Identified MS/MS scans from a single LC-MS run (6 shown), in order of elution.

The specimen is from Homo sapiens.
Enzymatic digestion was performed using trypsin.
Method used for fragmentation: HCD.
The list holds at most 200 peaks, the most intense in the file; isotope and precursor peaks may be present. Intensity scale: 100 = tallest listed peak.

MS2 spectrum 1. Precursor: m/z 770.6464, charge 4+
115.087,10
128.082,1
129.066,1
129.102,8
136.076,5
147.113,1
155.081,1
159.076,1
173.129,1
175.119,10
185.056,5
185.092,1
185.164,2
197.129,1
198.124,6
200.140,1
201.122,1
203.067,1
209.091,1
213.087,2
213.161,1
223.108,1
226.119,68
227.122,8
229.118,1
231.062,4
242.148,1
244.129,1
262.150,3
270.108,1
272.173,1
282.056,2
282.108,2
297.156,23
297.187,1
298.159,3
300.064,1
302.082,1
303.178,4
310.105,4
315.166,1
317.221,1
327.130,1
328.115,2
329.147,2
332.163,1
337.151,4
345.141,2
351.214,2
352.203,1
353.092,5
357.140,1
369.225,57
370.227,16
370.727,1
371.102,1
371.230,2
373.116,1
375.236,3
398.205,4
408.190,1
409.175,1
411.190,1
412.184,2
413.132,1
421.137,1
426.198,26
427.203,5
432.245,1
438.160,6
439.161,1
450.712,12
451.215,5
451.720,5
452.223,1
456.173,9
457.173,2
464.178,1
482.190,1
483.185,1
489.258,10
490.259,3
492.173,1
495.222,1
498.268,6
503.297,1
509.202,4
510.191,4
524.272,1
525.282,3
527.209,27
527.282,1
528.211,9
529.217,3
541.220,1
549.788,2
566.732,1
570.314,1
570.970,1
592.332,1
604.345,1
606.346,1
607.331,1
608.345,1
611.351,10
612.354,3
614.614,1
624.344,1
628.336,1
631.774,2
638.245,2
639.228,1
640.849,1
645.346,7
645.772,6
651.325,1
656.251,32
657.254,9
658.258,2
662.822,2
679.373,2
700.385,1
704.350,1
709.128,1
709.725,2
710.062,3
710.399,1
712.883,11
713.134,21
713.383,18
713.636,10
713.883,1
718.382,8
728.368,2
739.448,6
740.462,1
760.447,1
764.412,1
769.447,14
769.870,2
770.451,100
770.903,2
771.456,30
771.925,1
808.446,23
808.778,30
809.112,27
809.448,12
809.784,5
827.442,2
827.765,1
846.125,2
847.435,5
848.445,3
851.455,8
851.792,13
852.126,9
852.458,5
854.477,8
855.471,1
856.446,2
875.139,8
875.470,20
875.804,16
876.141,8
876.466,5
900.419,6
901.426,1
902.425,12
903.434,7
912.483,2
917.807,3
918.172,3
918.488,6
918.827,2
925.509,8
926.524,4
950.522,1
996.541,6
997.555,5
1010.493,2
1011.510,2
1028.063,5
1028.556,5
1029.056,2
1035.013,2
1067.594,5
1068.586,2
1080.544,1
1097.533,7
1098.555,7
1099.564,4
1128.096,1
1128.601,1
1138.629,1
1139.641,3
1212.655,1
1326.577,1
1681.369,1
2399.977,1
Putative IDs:
#1 DDPQAEPQAPGRPTAPGLAAAAAADKLEPPR selected as M+1 (0.90)
Protein match: Protein FAM8A1 (FAM8A1, Q9UBU6)
Measured neutral mass: 3078.556 Da (M+1 peak)
Assignments: 175.119 (y1) | 272.173 (y2) | 369.225 (y3) | 498.268 (y4) | 611.351 (y5) | 739.448 (y6) | 854.477 (y7) | 925.509 (y8) | 996.541 (y9) | 1067.594 (y10) | 1138.629 (y11) | 640.849 (y13++) | 606.346 (y19+++) | 709.725 (y22+++) | 808.446 (y25+++) | 851.455 (y26+++) | 875.139 (y27+++) | 712.883 (y29++++) | 231.062 (b2) | 328.115 (b3) | 456.173 (b4) | 527.209 (b5) | 656.251 (b6) | 351.214 (y3-H2O) | 352.203 (y3-NH3) | 310.105 (b3-H2O) | 438.160 (b4-H2O) | 509.202 (b5-H2O) | 510.191 (b5-NH3) | 638.245 (b6-H2O) | 639.228 (b6-NH3) | 203.067 (a2) | 226.119 (internal APG) | 242.148 (internal GLA) | 297.156 (internal PQA) | 315.166 (internal ADK) | 329.147 (internal QAE) | 371.230 (internal KLE) | 412.184 (internal DPQA) | 426.198 (internal PQAE) | 607.331 (internal PQAPGR) | 227.122 (internal APG 13C) | 298.159 (internal PQA 13C) | 370.227 (y3 13C) | 427.203 (internal PQAE 13C) | 439.161 (b4-H2O 13C) | 457.173 (b4 13C) | 528.211 (b5 13C) | 529.217 (b5 13C2) | 612.354 (y5 13C) | 657.254 (b6 13C) | 658.258 (b6 13C2) | 710.062 (y22+++ 13C) | 710.399 (y22+++ 13C2) | 713.134 (y29++++ 13C) | 713.383 (y29++++ 13C2) | 713.636 (y29++++ 13C3) | 808.778 (y25+++ 13C) | 809.112 (y25+++ 13C2) | 809.448 (y25+++ 13C3) | 851.792 (y26+++ 13C) | 852.126 (y26+++ 13C2) | 852.458 (y26+++ 13C3) | 875.470 (y27+++ 13C) | 875.804 (y27+++ 13C2) | 876.141 (y27+++ 13C3) | 1139.641 (y11 13C)

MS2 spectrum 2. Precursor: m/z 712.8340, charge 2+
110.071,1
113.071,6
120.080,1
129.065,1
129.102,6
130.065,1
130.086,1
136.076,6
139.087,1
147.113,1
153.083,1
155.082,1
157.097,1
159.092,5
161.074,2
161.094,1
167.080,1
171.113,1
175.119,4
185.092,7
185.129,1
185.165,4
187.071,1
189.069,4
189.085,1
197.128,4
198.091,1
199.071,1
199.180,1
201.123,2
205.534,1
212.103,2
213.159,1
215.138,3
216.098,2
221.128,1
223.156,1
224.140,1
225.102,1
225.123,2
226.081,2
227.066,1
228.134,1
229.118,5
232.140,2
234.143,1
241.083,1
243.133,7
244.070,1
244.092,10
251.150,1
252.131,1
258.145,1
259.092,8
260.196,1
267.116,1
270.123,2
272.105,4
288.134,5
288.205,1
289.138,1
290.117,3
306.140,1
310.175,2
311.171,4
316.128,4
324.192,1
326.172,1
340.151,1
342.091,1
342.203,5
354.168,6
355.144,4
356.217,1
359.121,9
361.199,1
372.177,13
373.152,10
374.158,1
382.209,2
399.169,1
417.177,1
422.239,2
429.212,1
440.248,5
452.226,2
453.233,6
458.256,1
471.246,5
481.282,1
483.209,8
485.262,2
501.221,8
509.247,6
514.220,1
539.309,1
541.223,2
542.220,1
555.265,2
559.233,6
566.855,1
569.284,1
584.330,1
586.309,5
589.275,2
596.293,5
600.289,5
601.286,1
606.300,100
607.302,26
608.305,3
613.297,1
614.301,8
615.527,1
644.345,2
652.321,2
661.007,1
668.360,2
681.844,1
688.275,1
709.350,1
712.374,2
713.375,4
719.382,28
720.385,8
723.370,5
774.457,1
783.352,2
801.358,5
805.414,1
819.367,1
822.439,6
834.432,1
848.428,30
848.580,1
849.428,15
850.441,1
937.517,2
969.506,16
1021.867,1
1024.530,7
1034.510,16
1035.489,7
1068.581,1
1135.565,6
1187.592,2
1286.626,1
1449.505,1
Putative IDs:
#1 GMTTWELPGGYGR (0.99)
Protein match: Membrane-bound transcription factor site-1 protease (MBTPS1, Q14703)
Measured neutral mass: 1423.653 Da
Assignments: 175.119 (y1) | 232.140 (y2) | 452.226 (y4) | 509.247 (y5) | 606.300 (y6) | 719.382 (y7) | 848.428 (y8) | 1034.510 (y9) | 189.069 (b2) | 290.117 (b3) | 819.367 (b7) | 589.275 (y6-NH3) | 272.105 (b3-H2O) | 373.152 (b4-H2O) | 559.233 (b5-H2O) | 688.275 (b6-H2O) | 801.358 (b7-H2O) | 161.074 (a2) | 155.082 (internal PG) | 212.103 (internal PGG) | 215.138 (internal EL-CO) | 225.123 (internal EL-H2O) | 243.133 (internal EL) | 270.123 (internal TW-H2O) | 288.134 (internal TW) | 316.128 (internal WE) | 399.169 (internal TWE-H2O) | 417.177 (internal TWE) | 429.212 (internal WEL) | 136.076 (imm. Y) | 159.092 (imm. W) | 289.138 (internal TW 13C) | 374.158 (b4-H2O 13C) | 607.302 (y6 13C) | 608.305 (y6 13C2) | 720.385 (y7 13C) | 849.428 (y8 13C)

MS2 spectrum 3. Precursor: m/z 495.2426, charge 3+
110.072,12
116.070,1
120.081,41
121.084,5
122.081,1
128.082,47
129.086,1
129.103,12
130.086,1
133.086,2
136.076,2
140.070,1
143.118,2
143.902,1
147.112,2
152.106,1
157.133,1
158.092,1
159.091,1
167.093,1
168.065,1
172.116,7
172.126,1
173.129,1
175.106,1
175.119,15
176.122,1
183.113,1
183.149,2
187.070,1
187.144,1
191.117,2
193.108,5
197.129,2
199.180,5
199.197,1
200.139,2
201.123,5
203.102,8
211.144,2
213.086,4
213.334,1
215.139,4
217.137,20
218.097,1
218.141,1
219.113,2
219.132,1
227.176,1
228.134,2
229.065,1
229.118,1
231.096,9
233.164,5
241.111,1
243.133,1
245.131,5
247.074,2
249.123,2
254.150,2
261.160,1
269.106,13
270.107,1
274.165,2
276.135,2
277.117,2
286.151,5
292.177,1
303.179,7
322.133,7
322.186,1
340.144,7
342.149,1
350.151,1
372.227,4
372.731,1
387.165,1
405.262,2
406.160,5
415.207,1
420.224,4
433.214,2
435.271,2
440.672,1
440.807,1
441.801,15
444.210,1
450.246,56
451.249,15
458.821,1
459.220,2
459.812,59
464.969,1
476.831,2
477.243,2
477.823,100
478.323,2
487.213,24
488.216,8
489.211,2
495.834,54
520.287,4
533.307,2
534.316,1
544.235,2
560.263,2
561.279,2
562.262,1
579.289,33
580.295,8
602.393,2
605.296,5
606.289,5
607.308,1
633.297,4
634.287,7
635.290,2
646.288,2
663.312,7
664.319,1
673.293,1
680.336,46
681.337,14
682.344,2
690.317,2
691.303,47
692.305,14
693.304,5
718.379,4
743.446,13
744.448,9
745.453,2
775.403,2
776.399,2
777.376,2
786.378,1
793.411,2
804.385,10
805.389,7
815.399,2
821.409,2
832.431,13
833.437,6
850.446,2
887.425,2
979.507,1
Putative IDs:
#1 HMAFFGLTEFQR (0.99)
Protein match: Heparan-sulfate 6-O-sulfotransferase 2 (HS6ST2, Q96MM7)
Measured neutral mass: 1482.706 Da
Assignments: 175.119 (y1) | 303.179 (y2) | 450.246 (y3) | 579.289 (y4) | 680.336 (y5) | 850.446 (y7) | 269.106 (b2) | 340.144 (b3) | 487.213 (b4) | 634.287 (b5) | 691.303 (b6) | 804.385 (b7) | 158.092 (y1-NH3) | 286.151 (y2-NH3) | 561.279 (y4-H2O) | 562.262 (y4-NH3) | 663.312 (y5-NH3) | 775.403 (y6-H2O) | 776.399 (y6-NH3) | 832.431 (y7-H2O) | 979.507 (y8-H2O) | 322.133 (b3-H2O) | 673.293 (b6-H2O) | 786.378 (b7-H2O) | 887.425 (b8-H2O) | 241.111 (a2) | 459.220 (a4) | 606.289 (a5) | 187.144 (internal LT-CO) | 191.117 (internal AF-CO) | 197.129 (internal LT-H2O) | 203.102 (internal TE-CO) | 213.086 (internal TE-H2O) | 215.139 (internal LT) | 219.113 (internal AF) | 231.096 (internal TE) | 249.123 (internal EF-CO) | 276.135 (internal FQ) | 277.117 (internal EF) | 350.151 (internal MAF) | 110.072 (imm. H) | 120.081 (imm. F) | 121.084 (imm. F 13C) | 176.122 (y1 13C) | 270.107 (b2 13C) | 451.249 (y3 13C) | 488.216 (b4 13C) | 580.295 (y4 13C) | 635.290 (b5 13C) | 664.319 (y5-NH3 13C) | 681.337 (y5 13C) | 682.344 (y5 13C2) | 692.305 (b6 13C) | 693.304 (b6 13C2) | 805.389 (b7 13C) | 833.437 (y7-H2O 13C)

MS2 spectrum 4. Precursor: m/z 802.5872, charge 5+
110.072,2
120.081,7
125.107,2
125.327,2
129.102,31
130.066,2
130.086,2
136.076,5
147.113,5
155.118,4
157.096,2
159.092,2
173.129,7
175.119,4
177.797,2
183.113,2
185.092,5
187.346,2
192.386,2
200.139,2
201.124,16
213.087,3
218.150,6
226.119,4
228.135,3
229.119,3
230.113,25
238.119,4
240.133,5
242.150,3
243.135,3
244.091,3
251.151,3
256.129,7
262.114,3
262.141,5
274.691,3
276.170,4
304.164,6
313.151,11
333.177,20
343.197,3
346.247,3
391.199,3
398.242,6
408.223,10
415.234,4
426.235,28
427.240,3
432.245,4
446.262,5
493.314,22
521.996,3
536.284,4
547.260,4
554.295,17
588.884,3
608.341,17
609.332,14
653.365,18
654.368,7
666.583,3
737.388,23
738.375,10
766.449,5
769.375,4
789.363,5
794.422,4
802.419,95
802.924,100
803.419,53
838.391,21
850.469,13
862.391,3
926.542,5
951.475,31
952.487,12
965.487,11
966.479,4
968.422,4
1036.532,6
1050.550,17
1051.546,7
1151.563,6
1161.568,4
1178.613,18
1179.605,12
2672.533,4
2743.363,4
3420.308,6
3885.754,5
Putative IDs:
#1 LSSEDKETMEKAVEEKIEWLESHQDADIEDFKAK selected as M+1 (0.90)
Protein match: Endoplasmic reticulum chaperone BiP (HSPA5, P11021)
Measured neutral mass: 4007.900 Da (M+1 peak)
Assignments: 147.113 (y1) | 218.150 (y2) | 346.247 (y3) | 493.314 (y4) | 608.341 (y5) | 737.388 (y6) | 850.469 (y7) | 965.487 (y8) | 1036.532 (y9) | 1151.563 (y10) | 201.124 (b2) | 789.363 (b7) | 129.102 (y1-H2O) | 130.086 (y1-NH3) | 200.139 (y2-H2O) | 183.113 (b2-H2O) | 173.129 (a2) | 391.199 (internal DFK) | 110.072 (imm. H) | 120.081 (imm. F) | 159.092 (imm. W)

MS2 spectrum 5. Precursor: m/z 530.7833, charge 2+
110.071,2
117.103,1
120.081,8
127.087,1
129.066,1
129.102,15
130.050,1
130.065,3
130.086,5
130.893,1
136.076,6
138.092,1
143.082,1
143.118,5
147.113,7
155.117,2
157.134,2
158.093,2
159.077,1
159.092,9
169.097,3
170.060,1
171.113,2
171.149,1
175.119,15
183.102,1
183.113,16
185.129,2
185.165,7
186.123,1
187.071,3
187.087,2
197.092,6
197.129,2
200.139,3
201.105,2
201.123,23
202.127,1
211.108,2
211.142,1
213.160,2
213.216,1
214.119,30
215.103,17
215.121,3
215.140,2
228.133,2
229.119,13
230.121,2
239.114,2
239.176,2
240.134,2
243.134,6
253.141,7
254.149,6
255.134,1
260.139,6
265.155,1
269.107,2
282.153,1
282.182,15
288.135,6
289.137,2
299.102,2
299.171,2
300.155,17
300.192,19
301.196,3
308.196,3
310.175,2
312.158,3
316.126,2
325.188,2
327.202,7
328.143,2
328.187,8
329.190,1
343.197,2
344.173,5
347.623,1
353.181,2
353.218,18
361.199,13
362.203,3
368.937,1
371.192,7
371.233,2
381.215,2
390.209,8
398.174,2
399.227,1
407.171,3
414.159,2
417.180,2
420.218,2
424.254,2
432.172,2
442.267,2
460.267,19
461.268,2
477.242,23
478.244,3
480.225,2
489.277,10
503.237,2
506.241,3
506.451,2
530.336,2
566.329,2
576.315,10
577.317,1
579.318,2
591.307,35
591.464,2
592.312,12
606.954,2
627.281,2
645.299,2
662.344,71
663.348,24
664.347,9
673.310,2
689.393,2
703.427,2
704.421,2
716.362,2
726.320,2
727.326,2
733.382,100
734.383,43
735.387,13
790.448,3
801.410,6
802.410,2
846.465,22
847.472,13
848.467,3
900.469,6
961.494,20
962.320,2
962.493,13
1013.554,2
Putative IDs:
#1 VN[Deamidated]LAAMVWR (0.99)
Protein match: SREBP regulating gene protein (SPRING1, Q9H741)
Measured neutral mass: 1059.552 Da
Assignments: 175.119 (y1) | 361.199 (y2) | 460.267 (y3) | 591.307 (y4) | 662.344 (y5) | 733.382 (y6) | 846.465 (y7) | 961.494 (y8) | 215.103 (b2) | 328.187 (b3) | 399.227 (b4) | 158.093 (y1-NH3) | 344.173 (y2-NH3) | 716.362 (y6-NH3) | 197.092 (b2-H2O) | 310.175 (b3-H2O) | 381.215 (b4-H2O) | 300.192 (a3) | 143.082 (internal AA) | 157.134 (internal LA-CO) | 185.129 (internal LA) | 201.123 (internal N[Deamidated]L-CO) | 229.119 (internal N[Deamidated]L) | 300.155 (internal N[Deamidated]LA) | 371.192 (internal N[Deamidated]LAA) | 159.092 (imm. W) | 202.127 (internal N[Deamidated]L-CO 13C) | 230.121 (internal N[Deamidated]L 13C) | 301.196 (a3 13C) | 329.190 (b3 13C) | 362.203 (y2 13C) | 461.268 (y3 13C) | 592.312 (y4 13C) | 663.348 (y5 13C) | 664.347 (y5 13C2) | 734.383 (y6 13C) | 735.387 (y6 13C2) | 847.472 (y7 13C) | 848.467 (y7 13C2) | 962.493 (y8 13C)

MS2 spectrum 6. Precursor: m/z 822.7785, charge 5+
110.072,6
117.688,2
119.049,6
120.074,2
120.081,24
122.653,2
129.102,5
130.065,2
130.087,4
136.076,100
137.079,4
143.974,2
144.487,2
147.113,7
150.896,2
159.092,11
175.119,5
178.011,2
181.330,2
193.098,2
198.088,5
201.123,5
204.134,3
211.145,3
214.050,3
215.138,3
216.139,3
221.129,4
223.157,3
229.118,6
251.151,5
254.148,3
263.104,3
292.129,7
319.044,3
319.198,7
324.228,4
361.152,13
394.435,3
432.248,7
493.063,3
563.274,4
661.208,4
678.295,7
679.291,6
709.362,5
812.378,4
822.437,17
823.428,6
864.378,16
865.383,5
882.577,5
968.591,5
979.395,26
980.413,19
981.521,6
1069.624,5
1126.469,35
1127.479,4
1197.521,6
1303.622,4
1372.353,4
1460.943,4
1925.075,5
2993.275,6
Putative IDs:
#1 HIQQYHMEDSEIKGEVLYLGYYQSAFDWDDETAK selected as M+1 (0.90)
Protein match: Protein OS-9 (OS9, Q13438)
Measured neutral mass: 4108.856 Da (M+1 peak)
Assignments: 147.113 (y1) | 319.198 (y3) | 563.274 (y5) | 678.295 (y6) | 864.378 (y7) | 979.395 (y8) | 1126.469 (y9) | 1197.521 (y10) | 251.151 (b2) | 129.102 (y1-H2O) | 130.087 (y1-NH3) | 201.123 (y2-NH3) | 223.157 (a2) | 229.118 (internal EV) | 263.104 (internal FD) | 292.129 (internal QY) | 110.072 (imm. H) | 120.081 (imm. F) | 136.076 (imm. Y) | 159.092 (imm. W) | 137.079 (imm. Y 13C) | 865.383 (y7 13C) | 1127.479 (y9 13C)